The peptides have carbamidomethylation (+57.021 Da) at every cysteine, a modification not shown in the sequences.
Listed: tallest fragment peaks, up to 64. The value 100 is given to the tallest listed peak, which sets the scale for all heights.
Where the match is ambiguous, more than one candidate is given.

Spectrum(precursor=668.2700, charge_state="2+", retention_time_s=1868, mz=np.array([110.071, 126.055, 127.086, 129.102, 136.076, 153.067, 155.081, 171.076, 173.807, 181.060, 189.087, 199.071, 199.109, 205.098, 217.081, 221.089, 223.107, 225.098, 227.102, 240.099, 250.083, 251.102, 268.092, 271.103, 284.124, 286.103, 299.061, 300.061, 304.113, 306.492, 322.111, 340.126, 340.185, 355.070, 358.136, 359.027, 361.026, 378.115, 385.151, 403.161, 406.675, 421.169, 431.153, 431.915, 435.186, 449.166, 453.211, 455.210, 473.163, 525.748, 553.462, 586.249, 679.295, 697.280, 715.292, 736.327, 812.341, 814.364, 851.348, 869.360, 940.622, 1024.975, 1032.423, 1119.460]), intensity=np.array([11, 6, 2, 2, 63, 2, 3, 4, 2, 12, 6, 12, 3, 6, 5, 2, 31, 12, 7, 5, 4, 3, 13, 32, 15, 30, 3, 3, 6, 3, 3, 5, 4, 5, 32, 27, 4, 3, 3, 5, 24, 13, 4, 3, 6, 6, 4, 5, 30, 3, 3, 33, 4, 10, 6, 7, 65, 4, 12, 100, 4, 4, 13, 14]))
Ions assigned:
ion	m/z
y2+ +HD	271.103
y3+ +S	358.136
y4+ +D	473.163
y5+ +I	586.249
y6+ +E	715.292
y7+ +P	812.341
y7++	406.675
y8+ +G	869.360
y8++	435.186
y9+ +Y	1032.423
y10+ +S	1119.460
b2+ +ES	217.081
b3+ +S	304.113
y3-H2O+	340.126
y6-H2O+	697.280
y8-H2O+	851.348
b2-H2O+	199.071
b3-H2O+	286.103
b4-H2O+	449.166
a2+	189.087
int GP-CO	127.086
int GP	155.081
int PE-CO	199.109
int SY-CO	223.107
int SH	225.098
int PE	227.102
int SY	251.102
int GPE	284.124
int PEI	340.185
int IDSH	453.211
imm(H)	110.071
imm(Y)	136.076
Proposed sequence: ESSYGPEIDSHD
Posterior probability: 99%
Modifications: none; Explained intensity: 78%; Backbone bonds with an ion: 9 of 11; Source protein: CMP-N-acetylneuraminate-beta-galactosamide-alpha-2,3-sialyltransferase 1 (ST3GAL1, Q11201); Position in protein: 153-164; Organism: Homo sapiens; Measured neutral mass: 1334.525 Da; Stretches of unproven order: E1-S2, H11-D12

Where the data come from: Organism: Homo sapiens. Fragmentation used: HCD.